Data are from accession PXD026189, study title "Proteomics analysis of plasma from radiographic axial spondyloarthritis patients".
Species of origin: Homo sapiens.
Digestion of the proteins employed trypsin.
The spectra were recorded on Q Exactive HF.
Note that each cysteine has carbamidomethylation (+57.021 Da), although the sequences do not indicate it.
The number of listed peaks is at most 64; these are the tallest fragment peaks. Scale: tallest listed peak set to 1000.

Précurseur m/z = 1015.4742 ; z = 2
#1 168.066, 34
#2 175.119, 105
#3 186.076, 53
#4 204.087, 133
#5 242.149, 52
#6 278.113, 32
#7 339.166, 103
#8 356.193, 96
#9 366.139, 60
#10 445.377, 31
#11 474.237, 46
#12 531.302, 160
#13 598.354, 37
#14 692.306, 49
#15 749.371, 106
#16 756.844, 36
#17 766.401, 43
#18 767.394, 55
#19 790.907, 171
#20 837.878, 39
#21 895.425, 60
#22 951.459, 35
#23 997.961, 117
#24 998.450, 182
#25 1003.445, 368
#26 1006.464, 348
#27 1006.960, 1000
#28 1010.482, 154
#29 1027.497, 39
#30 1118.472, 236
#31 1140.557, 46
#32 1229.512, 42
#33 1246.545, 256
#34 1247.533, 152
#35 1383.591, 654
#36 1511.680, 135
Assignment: QLNYKHQDGSYSTFGER
Conf.: secure
Theoretical neutral mass: 2028.9290 Da
Cleavages seen: 8 of 16
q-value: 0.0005
Protein match: Pregnancy zone protein (PZP, P20742)
Protein positions: 1021-1037
Taxon: Homo sapiens
Measured neutral mass: 2028.934 Da
Residues whose order the peaks leave open: Q1-L2, G9-E16
Peak annotations: {"y1": 175.119, "b2": 242.149, "NY internal": 278.113, "b3-NH3": 339.166, "b3": 356.193, "y12 2+": 692.306, "b6-H2O": 766.401, "b6-NH3": 767.394, "y14 2+": 837.878, "y9": 1003.445, "parent-H2O 2+": 1006.464, "parent-NH3 2+": 1006.960, "b8-NH3": 1010.482, "b8": 1027.497, "y10": 1118.472, "y11-NH3": 1229.512, "y11": 1246.545, "y12": 1383.591, "y13": 1511.680}